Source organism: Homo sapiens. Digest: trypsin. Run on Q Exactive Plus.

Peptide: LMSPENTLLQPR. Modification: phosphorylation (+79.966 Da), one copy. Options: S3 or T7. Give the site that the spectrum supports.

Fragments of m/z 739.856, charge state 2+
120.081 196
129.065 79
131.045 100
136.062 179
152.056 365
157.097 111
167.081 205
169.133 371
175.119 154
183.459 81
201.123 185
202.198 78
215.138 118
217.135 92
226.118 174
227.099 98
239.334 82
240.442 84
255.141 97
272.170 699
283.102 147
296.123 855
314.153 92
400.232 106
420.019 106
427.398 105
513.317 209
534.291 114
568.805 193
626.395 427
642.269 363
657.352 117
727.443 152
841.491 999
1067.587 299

The modified residue is S3: LMS(ph)PENTLLQPR. Fits S3, not T7: y6 at 727.443, y7 at 841.491 and y9 at 1067.587.

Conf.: 0.99
Fragment matches:
  175.119 y1
  215.138 internal TL
  217.135 a2
  226.118 internal QP
  255.141 y2-17
  272.170 y2
  314.153 b3-98
  400.232 y3
  513.317 y4
  534.291 y9^2
  568.805 y10-98^2
  626.395 y5
  727.443 y6
  841.491 y7
  1067.587 y9